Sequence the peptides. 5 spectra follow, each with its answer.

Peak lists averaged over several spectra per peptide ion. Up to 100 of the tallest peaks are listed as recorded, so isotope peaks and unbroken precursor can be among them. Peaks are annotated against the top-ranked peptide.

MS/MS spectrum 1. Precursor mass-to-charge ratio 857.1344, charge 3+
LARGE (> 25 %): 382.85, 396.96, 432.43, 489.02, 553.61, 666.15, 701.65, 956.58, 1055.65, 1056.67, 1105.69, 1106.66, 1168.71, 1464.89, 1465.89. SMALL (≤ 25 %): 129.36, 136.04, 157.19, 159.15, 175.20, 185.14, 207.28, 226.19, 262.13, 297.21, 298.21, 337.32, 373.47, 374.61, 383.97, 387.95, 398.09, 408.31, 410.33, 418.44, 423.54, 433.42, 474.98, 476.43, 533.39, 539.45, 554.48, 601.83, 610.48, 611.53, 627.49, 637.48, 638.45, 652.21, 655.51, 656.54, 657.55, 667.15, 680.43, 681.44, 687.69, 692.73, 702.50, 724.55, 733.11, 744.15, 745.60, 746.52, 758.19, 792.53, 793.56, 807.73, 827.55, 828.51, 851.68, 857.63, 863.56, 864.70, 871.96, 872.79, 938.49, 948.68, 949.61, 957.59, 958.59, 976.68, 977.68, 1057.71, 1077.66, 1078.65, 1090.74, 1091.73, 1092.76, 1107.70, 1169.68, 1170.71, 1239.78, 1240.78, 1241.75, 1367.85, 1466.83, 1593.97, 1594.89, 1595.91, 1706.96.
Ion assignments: 157.19: y1-H2O | 175.20: y1 | 262.13: y2 | 396.96: b7^2 | 432.43: b8^2 | 476.43: y4 | 489.02: b9^2 | 533.39: y5 | 553.61: b10^2 | 601.83: b11^2 | 627.49: a6 | 637.48: b6-H2O | 655.51: b6 | 656.54: b6 iso1 | 666.15: b12^2 | 680.43: y6 | 681.44: y6 iso1 | 701.65: b13^2 | 733.11: y13^2 | 758.19: b14^2 | 792.53: b7 | 793.56: b7 iso1 | 807.73: b15^2 | 827.55: y7 | 828.51: y7 iso1 | 863.56: b8 | 864.70: b8 iso1 | 938.49: y8-H2O | 948.68: a9 | 956.58: y8 | 957.59: y8 iso1 | 976.68: b9 | 977.68: b9 iso1 | 1055.65: y9 | 1056.67: y9 iso1 | 1077.66: a10 | 1105.69: b10 | 1106.66: b10 iso1 | 1168.71: y10 | 1169.68: y10 iso1 | 1239.78: y11 | 1240.78: y11 iso1 | 1367.85: y12 | 1464.89: y13 | 1465.89: y13 iso1 | 1593.97: y14 | 1594.89: y14 iso1 | 1706.96: y15
Top candidate: RAIVNTHAIEPQALVEFFGTLSR (99%)
PTMs: none | Cleavages seen: 16 of 22 | Residues whose order the peaks leave open: R1-T6, T20-L21

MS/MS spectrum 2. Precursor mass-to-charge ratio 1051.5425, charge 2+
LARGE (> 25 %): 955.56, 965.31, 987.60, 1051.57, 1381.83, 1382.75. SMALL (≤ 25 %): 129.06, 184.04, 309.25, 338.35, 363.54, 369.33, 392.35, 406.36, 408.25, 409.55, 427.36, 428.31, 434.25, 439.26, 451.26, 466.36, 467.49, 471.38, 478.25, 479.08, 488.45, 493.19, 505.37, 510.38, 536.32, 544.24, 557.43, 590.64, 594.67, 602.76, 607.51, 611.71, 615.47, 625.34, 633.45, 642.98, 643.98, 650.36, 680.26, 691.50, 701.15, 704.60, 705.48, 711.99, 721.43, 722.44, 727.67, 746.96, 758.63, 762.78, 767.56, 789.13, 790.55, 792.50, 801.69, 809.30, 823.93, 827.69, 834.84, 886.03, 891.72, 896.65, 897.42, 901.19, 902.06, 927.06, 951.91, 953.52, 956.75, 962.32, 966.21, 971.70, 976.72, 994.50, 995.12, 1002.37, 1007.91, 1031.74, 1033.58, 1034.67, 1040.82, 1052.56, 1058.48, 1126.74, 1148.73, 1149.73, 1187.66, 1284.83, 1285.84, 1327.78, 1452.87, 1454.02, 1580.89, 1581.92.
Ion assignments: 309.25: b3 | 369.33: y3 | 434.25: b5-NH3 | 451.26: b5 | 466.36: y4 | 467.49: y4 iso1 | 505.37: b6-NH3 | 633.45: b7-NH3 | 642.98: y12^2 | 650.36: b7 | 691.50: y13^2 | 721.43: b8 | 790.55: a9 | 792.50: y7 | 976.72: y9 | 1126.74: b12 | 1187.66: y11 | 1284.83: y12 | 1285.84: y12 iso1 | 1381.83: y13 | 1382.75: y13 iso1 | 1452.87: y14 | 1454.02: y14 iso1 | 1580.89: y15 | 1581.92: y15 iso1
Top candidate: NPPAAAQAPPPNPSPTQPPPR (99%)
PTMs: none | Cleavages seen: 11 of 20 | Residues whose order the peaks leave open: N1-P3, P11-N12, P13-S14, P15-Q17, P19-R21

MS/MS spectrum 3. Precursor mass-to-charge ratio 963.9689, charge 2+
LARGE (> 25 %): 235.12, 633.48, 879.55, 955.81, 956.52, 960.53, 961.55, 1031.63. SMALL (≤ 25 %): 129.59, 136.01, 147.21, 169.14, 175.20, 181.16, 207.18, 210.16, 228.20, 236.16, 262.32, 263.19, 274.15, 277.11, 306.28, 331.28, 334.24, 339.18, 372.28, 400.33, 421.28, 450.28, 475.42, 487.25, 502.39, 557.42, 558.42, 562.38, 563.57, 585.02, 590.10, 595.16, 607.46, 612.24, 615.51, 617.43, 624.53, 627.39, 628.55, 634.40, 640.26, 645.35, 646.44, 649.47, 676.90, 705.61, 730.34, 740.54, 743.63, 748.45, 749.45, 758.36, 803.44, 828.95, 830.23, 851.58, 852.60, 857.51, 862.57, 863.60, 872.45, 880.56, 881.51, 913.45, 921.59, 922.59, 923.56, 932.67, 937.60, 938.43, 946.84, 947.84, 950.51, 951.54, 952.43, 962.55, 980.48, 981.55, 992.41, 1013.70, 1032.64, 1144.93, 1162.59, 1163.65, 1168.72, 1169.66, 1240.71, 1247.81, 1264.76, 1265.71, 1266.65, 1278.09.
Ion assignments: 175.20: y1 | 372.28: b3-NH3 | 475.42: y4 | 557.42: b5-H2O | 562.38: y5 | 585.02: y11^2 | 633.48: y12^2 | 645.35: b6-NH3 | 649.47: y6 | 676.90: y13^2 | 705.61: y14^2 | 748.45: y7 | 749.45: y7 iso1 | 863.60: y8 | 879.55: b8-NH3 | 880.56: b8-NH3 iso1 | 950.51: b9-NH3 | 951.54: b9-NH3 iso1 | 960.53: y9 | 961.55: y9 iso1 | 1031.63: y10 | 1032.64: y10 iso1 | 1162.59: b11-NH3 | 1163.65: b11-NH3 iso1 | 1168.72: y11 | 1169.66: y11 iso1 | 1265.71: y12 | 1266.65: y12 iso1
Top candidate: QLFEGSPHAPDVSSSNVR (99%)
PTMs: none | Cleavages seen: 12 of 17 | Residues whose order the peaks leave open: Q1-E4, S15-V17

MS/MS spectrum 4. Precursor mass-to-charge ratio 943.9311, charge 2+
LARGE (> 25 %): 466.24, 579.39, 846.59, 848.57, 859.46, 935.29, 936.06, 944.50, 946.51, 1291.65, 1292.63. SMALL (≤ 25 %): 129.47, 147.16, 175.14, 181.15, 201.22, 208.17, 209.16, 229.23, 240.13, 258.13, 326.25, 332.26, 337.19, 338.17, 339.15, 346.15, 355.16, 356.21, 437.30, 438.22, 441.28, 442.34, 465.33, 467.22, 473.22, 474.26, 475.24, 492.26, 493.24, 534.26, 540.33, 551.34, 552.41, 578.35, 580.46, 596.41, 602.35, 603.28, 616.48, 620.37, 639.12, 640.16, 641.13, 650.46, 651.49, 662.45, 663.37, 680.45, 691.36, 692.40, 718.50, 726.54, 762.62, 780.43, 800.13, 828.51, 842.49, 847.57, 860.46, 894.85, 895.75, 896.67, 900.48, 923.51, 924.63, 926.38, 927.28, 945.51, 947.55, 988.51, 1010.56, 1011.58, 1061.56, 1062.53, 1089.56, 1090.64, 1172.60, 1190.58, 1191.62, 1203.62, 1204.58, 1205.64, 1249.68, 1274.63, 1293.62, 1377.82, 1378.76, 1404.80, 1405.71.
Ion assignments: 147.16: y1 | 208.17: b2-H2O | 258.13: y2-NH3 | 332.26: y3 | 337.19: b3-H2O | 338.17: b3-NH3 | 355.16: b3 | 465.33: b4-H2O | 466.24: b4-NH3 | 467.22: b4-NH3 iso1 | 492.26: y4 | 493.24: y4 iso1 | 578.35: b5-H2O | 579.39: b5-NH3 | 580.46: b5-NH3 iso1 | 596.41: b5 | 602.35: y5-H2O | 603.28: y5-NH3 | 620.37: y5 | 680.45: b6-NH3 | 691.36: y6 | 692.40: y6 iso1 | 842.49: y8-NH3 | 859.46: y8 | 860.46: y8 iso1 | 923.51: b8-H2O | 924.63: b8-H2O iso1 | 935.29: prec-H2O^2 | 946.51: y9 | 947.55: y9 iso1 | 1010.56: b9-H2O | 1061.56: y10 | 1062.53: y10 iso1 | 1172.60: y11-H2O | 1190.58: y11 | 1191.62: y11 iso1 | 1249.68: b12-H2O | 1274.63: y12-NH3 | 1291.65: y12 | 1292.63: y12 iso1 | 1377.82: b13-H2O | 1404.80: y13
Top candidate: QPEQITEDSPAAQC(cam)GQK (99%)
PTMs: carbamidomethylation on C14 | Cleavages seen: 12 of 16 | Residues whose order the peaks leave open: Q1-E3, P10-A11, G15-Q16

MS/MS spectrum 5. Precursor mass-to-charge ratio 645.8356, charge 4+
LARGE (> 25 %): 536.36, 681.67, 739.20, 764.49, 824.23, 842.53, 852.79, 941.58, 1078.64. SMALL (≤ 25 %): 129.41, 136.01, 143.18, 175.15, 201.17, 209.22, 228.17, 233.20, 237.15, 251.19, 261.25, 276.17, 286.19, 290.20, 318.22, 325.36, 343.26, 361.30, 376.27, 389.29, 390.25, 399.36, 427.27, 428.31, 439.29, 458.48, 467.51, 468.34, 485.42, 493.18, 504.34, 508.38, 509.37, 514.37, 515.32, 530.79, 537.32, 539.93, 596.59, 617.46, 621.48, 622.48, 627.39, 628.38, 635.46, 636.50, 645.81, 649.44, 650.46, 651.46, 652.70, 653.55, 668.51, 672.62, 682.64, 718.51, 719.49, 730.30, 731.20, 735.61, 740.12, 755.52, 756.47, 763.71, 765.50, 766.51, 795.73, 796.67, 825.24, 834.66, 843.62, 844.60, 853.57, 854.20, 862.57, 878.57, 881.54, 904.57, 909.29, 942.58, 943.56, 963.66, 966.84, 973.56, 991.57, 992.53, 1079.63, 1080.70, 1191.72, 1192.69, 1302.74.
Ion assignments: 175.15: y1 | 233.20: a2 | 261.25: b2 | 318.22: b3 | 389.29: b4 | 390.25: b4 iso1 | 427.27: y3 | 508.38: a5 | 514.37: y4 | 515.32: y4 iso1 | 536.36: b5 | 537.32: b5 iso1 | 539.93: y9^2 | 596.59: y10^2 | 627.39: y5 | 628.38: y5 iso1 | 649.44: b6 | 650.46: b6 iso1 | 681.67: y12^2 | 739.20: y13^2 | 755.52: y6 | 756.47: y6 iso1 | 764.49: b7 | 765.50: b7 iso1 | 795.73: y14^2 | 824.23: y15^2 | 842.53: y7 | 843.62: y7 iso1 | 852.79: y16^2 | 941.58: y8 | 942.58: y8 iso1 | 973.56: b10-H2O | 991.57: b10 | 992.53: b10 iso1 | 1078.64: y9 | 1079.63: y9 iso1 | 1191.72: y10 | 1192.69: y10 iso1
Top candidate: PYGAFIDIGGIN(deam)GLLHVSQISHDR (95%)
PTMs: deamidation on N12 | Cleavages seen: 20 of 23 | Residues whose order the peaks leave open: P1-Y2, G13-L14, H22-D23

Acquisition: organism=Zea mays. The spectra were recorded with HCD fragmentation. Fragments were measured at unit resolution, so match them within 0.5 m/z.